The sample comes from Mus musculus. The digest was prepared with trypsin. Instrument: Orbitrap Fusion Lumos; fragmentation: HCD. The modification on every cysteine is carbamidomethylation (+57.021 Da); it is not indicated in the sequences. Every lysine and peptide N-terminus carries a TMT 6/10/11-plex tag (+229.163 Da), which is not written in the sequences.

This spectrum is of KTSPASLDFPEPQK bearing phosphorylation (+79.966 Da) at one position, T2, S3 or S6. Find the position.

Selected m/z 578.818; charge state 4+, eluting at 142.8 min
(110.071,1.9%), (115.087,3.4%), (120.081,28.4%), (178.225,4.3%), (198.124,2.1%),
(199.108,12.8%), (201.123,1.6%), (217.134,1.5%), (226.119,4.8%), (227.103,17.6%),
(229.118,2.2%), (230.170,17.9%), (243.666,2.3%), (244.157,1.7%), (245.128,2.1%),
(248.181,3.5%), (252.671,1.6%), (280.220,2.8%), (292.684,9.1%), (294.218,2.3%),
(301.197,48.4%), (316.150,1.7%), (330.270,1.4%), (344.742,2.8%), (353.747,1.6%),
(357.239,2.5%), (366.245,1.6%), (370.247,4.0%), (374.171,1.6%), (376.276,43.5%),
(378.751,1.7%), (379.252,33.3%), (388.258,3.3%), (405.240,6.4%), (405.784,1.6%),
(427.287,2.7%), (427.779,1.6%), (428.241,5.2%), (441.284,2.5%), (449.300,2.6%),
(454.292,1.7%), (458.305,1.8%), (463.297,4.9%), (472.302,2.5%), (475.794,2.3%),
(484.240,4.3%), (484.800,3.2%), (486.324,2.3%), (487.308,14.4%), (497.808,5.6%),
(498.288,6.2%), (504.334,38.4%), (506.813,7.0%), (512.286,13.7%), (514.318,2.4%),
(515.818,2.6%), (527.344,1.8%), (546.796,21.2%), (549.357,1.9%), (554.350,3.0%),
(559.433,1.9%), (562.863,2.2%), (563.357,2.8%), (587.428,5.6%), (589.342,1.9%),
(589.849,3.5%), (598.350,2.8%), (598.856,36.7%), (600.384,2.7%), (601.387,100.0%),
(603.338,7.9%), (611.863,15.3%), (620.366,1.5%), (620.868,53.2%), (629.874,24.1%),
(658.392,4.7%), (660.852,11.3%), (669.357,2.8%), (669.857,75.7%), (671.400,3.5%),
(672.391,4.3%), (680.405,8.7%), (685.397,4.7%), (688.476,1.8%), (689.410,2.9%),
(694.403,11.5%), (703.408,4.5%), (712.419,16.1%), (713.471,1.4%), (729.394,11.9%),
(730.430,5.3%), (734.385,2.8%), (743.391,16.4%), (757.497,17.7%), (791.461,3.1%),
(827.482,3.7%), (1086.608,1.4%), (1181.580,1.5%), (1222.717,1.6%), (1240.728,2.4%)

The ion evidence from b2(2+) at 344.742 and b2 at 688.476 matches a modified S3 and not a modification on T2. b3(2+) at 428.241, b5(2+) at 512.286 and y11(2+) at 729.394 will fit S3 but will not fit S6. The modification is located at S3, i.e. KTS[Phospho]PASLDFPEPQK.

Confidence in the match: firm
Interpreted peaks: 120.081: immonium F, 198.124: int(PQ-CO), 199.108: int(PE-CO), 201.123: int(SL), 217.134: int(FP-CO), 226.119: int(PQ), 227.103: int(PE), 229.118: int(LD), 230.170: whole tag, 244.157: y2-NH3(2+), 245.128: int(FP), 252.671: y2(2+), 292.684: y3-NH3(2+), 294.218: b1(2+), 301.197: y3(2+), 316.150: int(SLD), 344.742: b2(2+), 374.171: int(FPE), 376.276: y1, 379.252: b3-H3PO4(2+), 405.240: y5-H2O(2+), 427.779: b4-H3PO4(2+), 428.241: b3(2+), 463.297: b5-H3PO4(2+), 484.240: int(PASLD), 486.324: y2-H2O, 487.308: y2-NH3, 504.334: y2, 506.813: b6-H3PO4(2+), 512.286: b5(2+), 546.796: b6-H2O(2+), 559.433: a1, 563.357: b7-H3PO4(2+), 587.428: b1, 601.387: y3, 603.338: b7-H2O(2+), 620.868: b8-H3PO4(2+), 660.852: b8-H2O(2+), 669.857: b8(2+), 688.476: b2, 694.403: b9-H3PO4(2+), 712.419: y4-H2O, 729.394: y11(2+), 730.430: y4, 734.385: b9-H2O(2+), 743.391: b9(2+), 757.497: b3-H3PO4, 827.482: y5, 1240.728: b8-H3PO4